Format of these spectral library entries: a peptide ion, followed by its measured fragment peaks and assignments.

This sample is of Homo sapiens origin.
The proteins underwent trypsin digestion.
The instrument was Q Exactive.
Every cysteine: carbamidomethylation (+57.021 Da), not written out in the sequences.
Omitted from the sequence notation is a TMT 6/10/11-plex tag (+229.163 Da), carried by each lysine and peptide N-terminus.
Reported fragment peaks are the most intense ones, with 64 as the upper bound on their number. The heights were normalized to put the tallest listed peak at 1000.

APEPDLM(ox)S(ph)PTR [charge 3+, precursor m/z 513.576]
110.07 : 51
112.09 : 52 imm(R-17)
115.09 : 42
139.09 : 46
153.10 : 34
158.09 : 39 y(1)-17
167.08 : 45
169.10 : 42
175.12 : 235 y(1)
176.16 : 88
181.10 : 170
185.09 : 101
185.64 : 56
188.16 : 62
197.13 : 80
199.11 : 143
209.09 : 56
213.09 : 207
227.10 : 129
229.17 : 40
230.17 : 723 intact tag
248.18 : 43
250.12 : 35
259.14 : 43 y(2)-17
273.21 : 244 a(1)
279.07 : 37
301.21 : 1000 b(1)
331.22 : 71
355.21 : 35 y(3)-18
356.19 : 41 y(3)-17
359.21 : 205
373.22 : 281 y(3)
376.28 : 400
398.26 : 45 b(2)
426.29 : 37
433.30 : 41
442.24 : 191 y(4)-98
447.31 : 231
456.26 : 36
460.25 : 42
473.30 : 41
473.33 : 291
499.31 : 250 a(3)
525.28 : 237
527.30 : 534 b(3)
543.30 : 86
556.36 : 109
558.34 : 50
559.29 : 62
576.35 : 149
584.36 : 268
589.27 : 163 y(5)-98
638.36 : 144
644.34 : 177
672.34 : 385
673.41 : 65
702.36 : 38 y(6)-98
721.37 : 68 b(5)-18
735.38 : 36
739.38 : 231 b(5)
743.41 : 51
753.39 : 140
771.41 : 46
850.44 : 38
ID confidence: firm